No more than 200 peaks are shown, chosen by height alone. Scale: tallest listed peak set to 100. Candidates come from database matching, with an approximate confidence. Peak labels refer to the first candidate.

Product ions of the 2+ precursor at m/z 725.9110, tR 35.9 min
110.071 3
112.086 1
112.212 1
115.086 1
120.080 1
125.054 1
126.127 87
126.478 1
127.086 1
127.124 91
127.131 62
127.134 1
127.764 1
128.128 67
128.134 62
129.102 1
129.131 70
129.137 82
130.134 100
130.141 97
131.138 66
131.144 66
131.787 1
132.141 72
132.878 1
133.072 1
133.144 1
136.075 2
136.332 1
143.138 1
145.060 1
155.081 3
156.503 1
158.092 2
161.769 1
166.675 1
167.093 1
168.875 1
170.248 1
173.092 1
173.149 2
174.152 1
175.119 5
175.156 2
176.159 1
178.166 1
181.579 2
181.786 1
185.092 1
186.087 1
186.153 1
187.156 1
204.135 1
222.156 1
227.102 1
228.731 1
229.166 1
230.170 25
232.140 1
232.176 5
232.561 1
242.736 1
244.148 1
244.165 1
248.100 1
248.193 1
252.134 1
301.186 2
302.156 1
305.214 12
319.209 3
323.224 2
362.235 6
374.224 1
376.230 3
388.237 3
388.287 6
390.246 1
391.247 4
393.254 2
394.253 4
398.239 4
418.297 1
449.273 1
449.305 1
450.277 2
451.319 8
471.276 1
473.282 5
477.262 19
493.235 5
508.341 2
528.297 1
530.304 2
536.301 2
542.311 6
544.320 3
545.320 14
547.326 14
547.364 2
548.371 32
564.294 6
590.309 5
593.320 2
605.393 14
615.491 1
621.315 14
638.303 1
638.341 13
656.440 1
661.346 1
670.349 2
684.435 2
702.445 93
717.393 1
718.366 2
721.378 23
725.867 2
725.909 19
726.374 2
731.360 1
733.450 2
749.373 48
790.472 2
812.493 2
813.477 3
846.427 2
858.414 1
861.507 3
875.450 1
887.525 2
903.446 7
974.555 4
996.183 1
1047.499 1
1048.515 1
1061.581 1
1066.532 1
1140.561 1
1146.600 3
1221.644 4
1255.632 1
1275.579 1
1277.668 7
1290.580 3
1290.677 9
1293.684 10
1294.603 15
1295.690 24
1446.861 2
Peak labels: [(451.319, "y1"), (548.371, "y2"), (605.393, "y3"), (702.445, "y4"), (887.525, "y6"), (974.555, "y7"), (362.235, "b1"), (477.262, "b2"), (564.294, "b3"), (621.315, "b4"), (749.373, "b5"), (846.427, "b6"), (903.446, "b7"), (684.435, "y4-H2O"), (813.477, "y5-NH3"), (731.360, "b5-H2O"), (536.301, "a3"), (593.320, "a4"), (721.378, "a5"), (875.450, "a7"), (717.393, "prec-NH3^2"), (725.909, "prec^2"), (127.086, "internal-PG-CO"), (145.060, "internal-SG"), (155.081, "internal-PG"), (158.092, "internal-GQ-CO"), (186.087, "internal-GQ"), (252.134, "internal-PGP"), (305.214, "cleaved tag"), (126.127, "tag reporter"), (127.124, "tag reporter"), (127.131, "tag reporter"), (127.134, "tag reporter"), (128.128, "tag reporter"), (128.134, "tag reporter"), (129.131, "tag reporter"), (129.137, "tag reporter"), (130.134, "tag reporter"), (130.141, "tag reporter"), (131.138, "tag reporter"), (131.144, "tag reporter"), (132.141, "tag reporter"), (133.144, "tag reporter")]
Putative peptide: [TMTpro]-GDSGQPGPK[TMTpro] - secure, 99%
Elemental formula: C50[13C]14H105N13[15N]4O20 | Theoretical neutral mass: 1449.8073 Da | Precursor error: +0.1 ppm | Cleavages seen: 8 of 8 | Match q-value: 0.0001 | Source protein: Collagen alpha-2(VI) chain (Col6a2, Q02788) | Protein positions: 514-522 | Organism: Mus musculus | Observed mass: 1449.807 Da

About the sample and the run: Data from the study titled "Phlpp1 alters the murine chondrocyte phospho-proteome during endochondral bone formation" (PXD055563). The sample material stems from Mus musculus. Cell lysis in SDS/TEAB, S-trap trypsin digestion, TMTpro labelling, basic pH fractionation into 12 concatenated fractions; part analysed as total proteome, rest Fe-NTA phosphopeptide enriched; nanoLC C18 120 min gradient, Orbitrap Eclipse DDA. Recorded for this sample: material: chondrocytes; extract: total protein (unenriched); fraction: 11. Protein digestion was performed with trypsin.